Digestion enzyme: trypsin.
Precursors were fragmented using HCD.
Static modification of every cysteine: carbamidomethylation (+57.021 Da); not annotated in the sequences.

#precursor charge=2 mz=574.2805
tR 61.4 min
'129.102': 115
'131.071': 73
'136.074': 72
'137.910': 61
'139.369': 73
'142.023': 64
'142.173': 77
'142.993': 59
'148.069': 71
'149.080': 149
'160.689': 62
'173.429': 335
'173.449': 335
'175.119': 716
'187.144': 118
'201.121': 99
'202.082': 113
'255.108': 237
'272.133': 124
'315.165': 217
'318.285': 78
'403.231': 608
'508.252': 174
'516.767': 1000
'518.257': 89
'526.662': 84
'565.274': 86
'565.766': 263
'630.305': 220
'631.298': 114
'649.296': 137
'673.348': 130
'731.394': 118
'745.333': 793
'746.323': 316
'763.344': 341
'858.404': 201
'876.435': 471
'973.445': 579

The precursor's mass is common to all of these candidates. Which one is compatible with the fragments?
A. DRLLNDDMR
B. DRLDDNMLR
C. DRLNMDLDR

Choose C, DRLNMDLDR. In terms of matched b and y ions, the counts are 6 for A, 6 for B and 11 for C.

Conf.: 99%
Fragment annotation: 175.119: y1 | 403.231: y3 | 518.257: y4 | 649.296: y5 | 763.344: y6 | 876.435: y7 | 516.767: y8++ | 272.133: b2 | 630.305: b5 | 745.333: b6 | 973.445: b8 | 746.323: y6-NH3 | 508.252: y8-NH3++ | 255.108: b2-NH3 | 565.274: p-H2O++ | 565.766: p-NH3++